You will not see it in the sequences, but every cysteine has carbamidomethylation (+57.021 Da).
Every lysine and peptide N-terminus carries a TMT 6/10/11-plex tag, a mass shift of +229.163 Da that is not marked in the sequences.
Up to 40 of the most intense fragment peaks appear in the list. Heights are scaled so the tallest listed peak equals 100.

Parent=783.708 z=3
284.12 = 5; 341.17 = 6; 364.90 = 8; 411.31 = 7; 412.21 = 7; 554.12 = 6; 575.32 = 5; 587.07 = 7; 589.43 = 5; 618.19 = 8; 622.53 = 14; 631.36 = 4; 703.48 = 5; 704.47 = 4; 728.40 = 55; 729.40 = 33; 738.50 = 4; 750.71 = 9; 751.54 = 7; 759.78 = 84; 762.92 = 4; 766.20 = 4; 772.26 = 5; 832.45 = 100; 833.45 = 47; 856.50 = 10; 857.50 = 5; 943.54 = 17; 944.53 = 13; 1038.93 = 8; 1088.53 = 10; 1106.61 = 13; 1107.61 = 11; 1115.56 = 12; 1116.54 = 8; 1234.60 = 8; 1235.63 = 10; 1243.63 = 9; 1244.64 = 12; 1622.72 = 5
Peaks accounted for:
y3: 411.31
y5: 631.36
y6: 728.40
y6²⁺: 364.90
y7: 856.50
y8: 943.54
y9: 1106.61
y9²⁺: 554.12
y11: 1234.60
y11³⁺: 412.21
y14²⁺: 759.78
b7: 703.48
b8: 832.45
b11: 1115.56
b12²⁺: 587.07
b13: 1243.63
b13²⁺: 622.53
b15-H2O²⁺: 738.50
y14-H2O²⁺ or y14-NH3²⁺: 750.71
y6+i: 729.40
b8+i: 833.45
y7+i: 857.50
y9+i: 1107.61
b11+i: 1116.54
Proposed peptide: SSAGGGGEPGEGAYSQPGYHVR, very strong, 99%
Modifications: only the fixed ones | Monoisotopic mass: 2348.0984 Da | Bond coverage: 10 of 21 | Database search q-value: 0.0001 | Order taken from the database: S1-G7, P9-E11, G18-Y19, H20-R22

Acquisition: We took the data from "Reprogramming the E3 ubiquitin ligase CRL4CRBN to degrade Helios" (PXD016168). This sample is of Homo sapiens origin. Recorded for this sample: run type: fraction series; strain: Jurkat; material: cells; health: T-cell acute lymphoblastic leukemia cell line; time: 4 hours; tmt channels: vehicle (DMSO) x3, ALV1 1 µM, ALV2 1 µM; fraction: 8. Proteolysis: trypsin. The instrument in this experiment was Orbitrap Fusion Lumos; ions were fragmented by CID. Expect fragment mass errors of up to 0.5 m/z.